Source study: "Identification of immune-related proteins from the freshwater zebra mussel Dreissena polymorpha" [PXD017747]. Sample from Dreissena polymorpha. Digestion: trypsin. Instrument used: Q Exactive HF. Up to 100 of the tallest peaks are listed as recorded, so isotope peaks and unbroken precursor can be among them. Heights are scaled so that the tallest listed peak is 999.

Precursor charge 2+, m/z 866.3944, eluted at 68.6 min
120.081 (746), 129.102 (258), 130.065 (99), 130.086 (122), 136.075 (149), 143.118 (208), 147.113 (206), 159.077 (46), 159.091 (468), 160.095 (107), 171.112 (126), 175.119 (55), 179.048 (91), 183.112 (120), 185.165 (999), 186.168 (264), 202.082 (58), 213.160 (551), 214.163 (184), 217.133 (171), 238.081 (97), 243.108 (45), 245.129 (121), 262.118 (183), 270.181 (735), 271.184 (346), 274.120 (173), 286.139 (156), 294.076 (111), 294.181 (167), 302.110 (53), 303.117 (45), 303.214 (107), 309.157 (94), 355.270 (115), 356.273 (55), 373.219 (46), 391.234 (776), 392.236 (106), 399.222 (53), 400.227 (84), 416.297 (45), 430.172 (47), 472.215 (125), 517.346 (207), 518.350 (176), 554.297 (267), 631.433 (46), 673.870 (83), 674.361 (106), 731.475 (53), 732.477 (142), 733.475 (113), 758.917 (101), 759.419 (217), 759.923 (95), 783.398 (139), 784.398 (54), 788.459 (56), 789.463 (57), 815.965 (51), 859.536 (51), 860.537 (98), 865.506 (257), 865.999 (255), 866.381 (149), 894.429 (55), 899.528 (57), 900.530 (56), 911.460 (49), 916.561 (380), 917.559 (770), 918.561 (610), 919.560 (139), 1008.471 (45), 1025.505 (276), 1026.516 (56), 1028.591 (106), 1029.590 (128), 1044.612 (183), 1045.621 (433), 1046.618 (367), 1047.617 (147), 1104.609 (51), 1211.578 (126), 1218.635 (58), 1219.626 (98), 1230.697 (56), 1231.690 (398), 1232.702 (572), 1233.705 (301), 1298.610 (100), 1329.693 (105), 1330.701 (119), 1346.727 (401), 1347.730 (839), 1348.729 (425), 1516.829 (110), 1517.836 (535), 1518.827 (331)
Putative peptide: GDFNSWNQTQYPFK
Match confidence: 0.99
Could also be: nothing close
Modified residues: none; Chemical formula: C80H106N20O24; Precursor mass error: +3.1 ppm; Explained intensity: 22%; Cleavages seen: 9 of 13; Residues whose order the peaks leave open: G1-N4, T9-Q10
Matched peaks: 120.08 (Imm-F); 129.10 (y1-H2O+); 130.09 (y1-NH3+); 136.08 (Imm-Y); 147.11 (y1+); 159.09 (Imm-W); 160.10 (Imm-W 13C); 294.18 (y2+); 302.11 (b3-H2O+); 391.23 (y3+); 392.24 (y3+ 13C); 472.22 (int NQTQ); 554.30 (y4+); 783.40 (y6+); 784.40 (y6+ 13C); 894.43 (y7-NH3+); 911.46 (y7+); 1008.47 (y8-NH3+); 1025.51 (y8+); 1026.52 (y8+ 13C); 1211.58 (y9+); 1298.61 (y10+)